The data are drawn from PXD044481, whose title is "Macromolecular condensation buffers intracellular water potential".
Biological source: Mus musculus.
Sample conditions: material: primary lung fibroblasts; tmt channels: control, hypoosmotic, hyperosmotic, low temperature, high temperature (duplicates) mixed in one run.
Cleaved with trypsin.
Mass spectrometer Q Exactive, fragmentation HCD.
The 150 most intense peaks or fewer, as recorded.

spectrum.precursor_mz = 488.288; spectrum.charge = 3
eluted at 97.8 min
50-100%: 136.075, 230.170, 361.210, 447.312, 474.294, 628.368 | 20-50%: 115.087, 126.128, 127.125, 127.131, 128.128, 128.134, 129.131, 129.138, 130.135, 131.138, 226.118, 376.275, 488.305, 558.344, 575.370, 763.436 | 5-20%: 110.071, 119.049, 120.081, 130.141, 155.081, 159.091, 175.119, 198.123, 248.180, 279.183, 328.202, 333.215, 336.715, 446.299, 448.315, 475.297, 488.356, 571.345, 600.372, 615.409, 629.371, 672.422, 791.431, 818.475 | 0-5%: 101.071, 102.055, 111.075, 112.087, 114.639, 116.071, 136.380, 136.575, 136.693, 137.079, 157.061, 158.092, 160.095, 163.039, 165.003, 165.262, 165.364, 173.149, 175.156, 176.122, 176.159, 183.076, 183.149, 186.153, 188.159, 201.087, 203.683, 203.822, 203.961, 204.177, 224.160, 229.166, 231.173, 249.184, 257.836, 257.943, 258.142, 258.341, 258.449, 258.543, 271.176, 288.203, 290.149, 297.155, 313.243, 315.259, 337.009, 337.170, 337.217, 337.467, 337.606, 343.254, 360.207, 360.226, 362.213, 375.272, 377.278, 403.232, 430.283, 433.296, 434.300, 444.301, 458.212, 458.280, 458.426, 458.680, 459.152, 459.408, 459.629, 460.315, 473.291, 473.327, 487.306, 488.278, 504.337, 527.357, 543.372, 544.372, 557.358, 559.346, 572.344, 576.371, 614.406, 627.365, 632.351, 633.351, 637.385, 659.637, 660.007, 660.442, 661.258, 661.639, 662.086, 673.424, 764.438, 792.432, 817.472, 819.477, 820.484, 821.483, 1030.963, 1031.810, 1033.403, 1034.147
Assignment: [TMT6plex]-MIPGYPQAK[TMT6plex], confident, 99%
PTMs: a TMT 6/10/11-plex tag on the N-terminus and a TMT 6/10/11-plex tag on K9
Calculated mass: 1461.8420 Da
Bonds covered: 8 of 8
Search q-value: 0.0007
Observed mass: 1461.842 Da
What each peak is:
imm. Q 101.071
tag reporter 126.128
tag reporter 127.125
tag reporter 127.131
tag reporter 128.128
tag reporter 128.134
tag reporter 129.131
tag reporter 129.138
tag reporter 130.135
tag reporter 130.141
tag reporter 131.138
imm. Y 136.075
internal PG 155.081
internal PQ-CO 198.123
y(2) 2+ 224.160
internal PQ 226.118
whole tag 230.170
whole tag isotope 231.173
internal PQA 297.155
y(4)-NH3 2+ 328.202
a(1) 333.215
y(4) 2+ 336.715
y(4) 2+ isotope 337.217
b(1) 361.210
b(1) isotope 362.213
y(1) 376.275
y(1) isotope 377.278
y(2)-NH3 430.283
a(2) 446.299
y(2) 447.312
y(2) isotope 448.315
b(2) 474.294
b(2) isotope 475.297
y(3)-H2O 557.358
y(3)-NH3 558.344
y(3)-NH3 isotope 559.346
b(3) 571.345
b(3) isotope 572.344
y(3) 575.370
y(3) isotope 576.371
a(4) 600.372
b(4) 628.368
b(4) isotope 629.371
y(4) 672.422
y(4) isotope 673.424
a(5) 763.436
a(5) isotope 764.438
b(5) 791.431
b(5) isotope 792.432